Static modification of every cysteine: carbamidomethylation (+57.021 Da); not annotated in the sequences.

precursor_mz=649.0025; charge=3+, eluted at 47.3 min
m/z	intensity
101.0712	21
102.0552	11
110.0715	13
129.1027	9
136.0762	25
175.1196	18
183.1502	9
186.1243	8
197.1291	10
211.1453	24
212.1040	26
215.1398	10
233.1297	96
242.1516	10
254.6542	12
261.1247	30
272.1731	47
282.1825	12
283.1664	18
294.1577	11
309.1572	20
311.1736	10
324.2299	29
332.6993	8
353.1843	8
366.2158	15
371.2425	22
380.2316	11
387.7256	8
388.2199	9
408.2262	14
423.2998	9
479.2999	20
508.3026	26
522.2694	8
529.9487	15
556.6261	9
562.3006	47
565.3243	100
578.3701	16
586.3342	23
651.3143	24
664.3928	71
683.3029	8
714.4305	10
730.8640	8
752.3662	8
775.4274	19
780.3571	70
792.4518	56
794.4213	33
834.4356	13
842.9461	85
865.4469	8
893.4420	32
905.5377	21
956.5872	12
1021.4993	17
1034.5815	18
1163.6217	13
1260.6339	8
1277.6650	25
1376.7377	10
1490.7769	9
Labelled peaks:
y1: 175.1196
y2: 272.1731
y3: 371.2425
y3 2+: 186.1243
y4: 508.3026
y4 2+: 254.6542
y5: 565.3243
y5 2+: 283.1664
y6: 664.3928
y6 2+: 332.6993
y7: 792.4518
y8: 905.5377
y9: 1034.5815
y10: 1163.6217
y11: 1277.6650
y12: 1376.7377
y13: 1490.7769
y14 2+: 794.4213
y14 3+: 529.9487
y15 2+: 842.9461
y15 3+: 562.3006
b2: 261.1247
y7-NH3: 775.4274
y7-NH3 2+: 388.2199
y11-NH3: 1260.6339
y15-NH3 2+: 834.4356
b6-NH3: 651.3143
a2: 233.1297
int(VP): 197.1291
int(PN): 212.1040
int(IQ): 242.1516
int(VGH): 294.1577
int(PPN): 309.1572
int(PNV): 311.1736
int(PPNV): 408.2262
int(PPNVN): 522.2694
int(PNVNEE): 683.3029
immonium Q: 101.0712
immonium E: 102.0552
immonium H: 110.0715
immonium Y: 136.0762
Top candidate: PYPPNVNEEIQVGHVPR
Probability correct: 99%
Mods: none; Elemental formula: C87H133N25O26; Monoisotopic mass: 1943.9854 Da; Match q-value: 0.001; Precursor neutral mass: 1943.986 Da

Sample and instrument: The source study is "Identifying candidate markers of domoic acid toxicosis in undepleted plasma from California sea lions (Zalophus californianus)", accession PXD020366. Species of origin: Zalophus californianus. Conditions of this sample: material: plasma, undepleted. Peptides were generated by digestion with trypsin. MS/MS acquired on Orbitrap Fusion Lumos.